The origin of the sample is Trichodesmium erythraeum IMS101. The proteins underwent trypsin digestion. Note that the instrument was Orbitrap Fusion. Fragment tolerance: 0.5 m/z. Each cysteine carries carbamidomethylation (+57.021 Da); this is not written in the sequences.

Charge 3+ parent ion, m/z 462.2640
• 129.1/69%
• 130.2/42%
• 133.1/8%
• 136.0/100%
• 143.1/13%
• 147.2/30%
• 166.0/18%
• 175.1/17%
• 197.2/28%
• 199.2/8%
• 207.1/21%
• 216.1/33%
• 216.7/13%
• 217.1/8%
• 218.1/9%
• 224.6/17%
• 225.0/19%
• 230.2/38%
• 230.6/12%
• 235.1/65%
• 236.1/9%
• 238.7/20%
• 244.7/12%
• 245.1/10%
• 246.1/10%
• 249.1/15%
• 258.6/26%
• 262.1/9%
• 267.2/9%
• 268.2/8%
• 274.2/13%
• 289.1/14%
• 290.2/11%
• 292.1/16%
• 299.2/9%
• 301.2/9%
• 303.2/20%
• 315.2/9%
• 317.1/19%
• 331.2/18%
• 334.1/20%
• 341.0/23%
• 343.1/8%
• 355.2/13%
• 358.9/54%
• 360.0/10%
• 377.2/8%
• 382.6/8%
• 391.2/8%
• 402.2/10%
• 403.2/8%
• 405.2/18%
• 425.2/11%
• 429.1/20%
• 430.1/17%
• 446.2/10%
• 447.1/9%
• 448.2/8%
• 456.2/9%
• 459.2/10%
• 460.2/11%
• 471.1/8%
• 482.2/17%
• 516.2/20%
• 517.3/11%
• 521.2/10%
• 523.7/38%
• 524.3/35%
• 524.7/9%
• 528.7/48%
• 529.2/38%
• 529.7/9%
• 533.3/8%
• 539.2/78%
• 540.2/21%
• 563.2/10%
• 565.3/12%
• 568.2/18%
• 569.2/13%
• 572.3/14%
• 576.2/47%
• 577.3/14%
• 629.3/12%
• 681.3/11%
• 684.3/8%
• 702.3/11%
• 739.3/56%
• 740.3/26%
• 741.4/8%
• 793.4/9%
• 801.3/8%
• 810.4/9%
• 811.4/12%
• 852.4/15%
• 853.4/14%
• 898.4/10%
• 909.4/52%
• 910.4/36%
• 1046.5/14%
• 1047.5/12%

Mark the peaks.
147.2 y1 +K, 246.1 y2 +V, 303.2 y3 +G, 576.2 y5 +IC, 739.3 y6 +Y, 852.4 y7 +L, 909.4 y8 +G, 1046.5 y9 +H, 523.7 y9++, 572.3 y10++ +P, 238.7 b4++, 533.3 b5 +G, 267.2 b5++, 216.1 b6+++ +L, 405.2 b7++ +Y, 129.1 y1-H2O, 459.2 b4-NH3, 516.2 b5-NH3, 136.0 imm(Y), 577.3 y5 isotope, 740.3 y6 isotope, 910.4 y8 isotope

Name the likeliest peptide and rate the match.
KIPHGLYICGVK
Probability: 0.99
Other contenders: none